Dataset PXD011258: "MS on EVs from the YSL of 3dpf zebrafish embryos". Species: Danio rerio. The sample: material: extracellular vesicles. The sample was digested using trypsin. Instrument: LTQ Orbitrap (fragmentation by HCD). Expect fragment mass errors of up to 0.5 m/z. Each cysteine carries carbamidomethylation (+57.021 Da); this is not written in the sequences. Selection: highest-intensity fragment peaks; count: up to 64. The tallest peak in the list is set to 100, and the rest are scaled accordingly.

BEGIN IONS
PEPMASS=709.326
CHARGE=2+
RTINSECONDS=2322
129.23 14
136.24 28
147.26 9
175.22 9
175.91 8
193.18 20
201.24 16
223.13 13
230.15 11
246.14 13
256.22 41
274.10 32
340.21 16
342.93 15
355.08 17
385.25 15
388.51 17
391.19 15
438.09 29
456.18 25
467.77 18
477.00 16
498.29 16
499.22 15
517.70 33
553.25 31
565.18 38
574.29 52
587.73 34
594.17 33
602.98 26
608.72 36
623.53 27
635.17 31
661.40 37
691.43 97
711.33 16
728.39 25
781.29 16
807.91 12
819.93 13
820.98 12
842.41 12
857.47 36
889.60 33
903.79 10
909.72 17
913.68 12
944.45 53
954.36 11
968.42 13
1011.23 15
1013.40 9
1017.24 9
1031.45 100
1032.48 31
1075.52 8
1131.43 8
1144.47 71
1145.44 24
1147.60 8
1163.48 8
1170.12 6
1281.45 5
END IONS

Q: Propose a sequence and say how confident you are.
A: SSVLSSEYSSTDR, very high, 99%

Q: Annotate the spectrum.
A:
| m/z | ion |
|---|---|
| 391.19 | y3+ |
| 565.18 | y5+ |
| 728.39 | y6+ |
| 857.47 | y7+ |
| 944.45 | y8+ |
| 1031.45 | y9+ |
| 1144.47 | y10+ |
| 274.10 | b3+ |
| 711.33 | y6-NH3+ |
| 1013.40 | y9-H2O+ |
| 256.22 | b3-H2O+ |
| 456.18 | b5-H2O+ |
| 147.26 | a2+ |
| 246.14 | a3+ |
| 175.22 | y1+ or b2+ |
| 136.24 | imm. Y |
| 1032.48 | y9+ isotope |
| 1145.44 | y10+ isotope |